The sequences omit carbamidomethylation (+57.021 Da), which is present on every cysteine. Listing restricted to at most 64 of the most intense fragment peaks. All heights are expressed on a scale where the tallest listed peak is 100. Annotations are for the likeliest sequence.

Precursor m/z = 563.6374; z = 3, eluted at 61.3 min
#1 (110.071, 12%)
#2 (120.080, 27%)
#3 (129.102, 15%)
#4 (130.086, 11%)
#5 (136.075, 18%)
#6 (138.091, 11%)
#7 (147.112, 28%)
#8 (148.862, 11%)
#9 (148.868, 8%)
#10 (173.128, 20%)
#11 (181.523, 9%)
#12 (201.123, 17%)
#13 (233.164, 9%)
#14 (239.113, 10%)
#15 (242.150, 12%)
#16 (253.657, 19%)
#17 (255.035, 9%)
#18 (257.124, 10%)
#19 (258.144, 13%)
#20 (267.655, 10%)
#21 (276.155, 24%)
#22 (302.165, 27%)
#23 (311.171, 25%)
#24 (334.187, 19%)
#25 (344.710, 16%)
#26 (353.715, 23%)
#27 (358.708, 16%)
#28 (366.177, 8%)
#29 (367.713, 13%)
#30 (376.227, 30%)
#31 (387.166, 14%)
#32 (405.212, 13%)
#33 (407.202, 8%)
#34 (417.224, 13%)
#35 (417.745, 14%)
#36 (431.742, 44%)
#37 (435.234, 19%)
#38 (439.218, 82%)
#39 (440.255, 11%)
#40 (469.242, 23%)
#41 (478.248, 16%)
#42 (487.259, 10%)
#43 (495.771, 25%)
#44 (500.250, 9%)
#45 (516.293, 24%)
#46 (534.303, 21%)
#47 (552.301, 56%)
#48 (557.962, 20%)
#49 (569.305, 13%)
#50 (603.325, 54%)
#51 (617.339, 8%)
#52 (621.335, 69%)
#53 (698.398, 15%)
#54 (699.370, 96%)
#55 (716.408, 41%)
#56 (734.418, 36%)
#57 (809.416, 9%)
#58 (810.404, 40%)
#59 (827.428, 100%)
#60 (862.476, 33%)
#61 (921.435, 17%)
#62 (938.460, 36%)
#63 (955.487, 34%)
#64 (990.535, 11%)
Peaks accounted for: 147.112 [y1+], 276.155 [y2+], 439.218 [y3+], 552.301 [y4+], 699.370 [y5+], 827.428 [y6+], 955.487 [y7+], 478.248 [y7++], 334.187 [b3+], 435.234 [b4+], 534.303 [b5+], 267.655 [b5++], 621.335 [b6+], 311.171 [b6++], 734.418 [b7+], 367.713 [b7++], 862.476 [b8+], 431.742 [b8++], 990.535 [b9+], 495.771 [b9++], 569.305 [b10++], 129.102 [y1-H2O+], 130.086 [y1-NH3+], 258.144 [y2-H2O+], 809.416 [y6-H2O+], 810.404 [y6-NH3+], 405.212 [y6-H2O++], 938.460 [y7-NH3+], 469.242 [y7-H2O++], 417.224 [b4-H2O+], 516.293 [b5-H2O+], 603.325 [b6-H2O+], 302.165 [b6-H2O++], 716.408 [b7-H2O+], 358.708 [b7-H2O++], 487.259 [b9-NH3++], 617.339 [b11-NH3++], 557.962 [prec-NH3+++], 173.128 [int(TV-CO)], 201.123 [int(TV)], 239.113 [int(HT)], 242.150 [int(LQ)], 257.124 [int(QQ)], 110.071 [H immonium], 120.080 [F immonium], 136.075 [Y immonium]
Best candidate: PVHTVSLQQFIYEK, 0.99
Modifications: none | Elemental formula: C79H121N19O22 | Monoisotopic mass: 1687.8934 Da | Backbone bonds with an ion: 11 of 13 | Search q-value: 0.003 | Measured neutral mass: 1687.890 Da

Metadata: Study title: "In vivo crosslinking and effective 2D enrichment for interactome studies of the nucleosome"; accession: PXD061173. Taxonomy: Homo sapiens. The protease here was trypsin. Setup: Orbitrap Eclipse, HCD.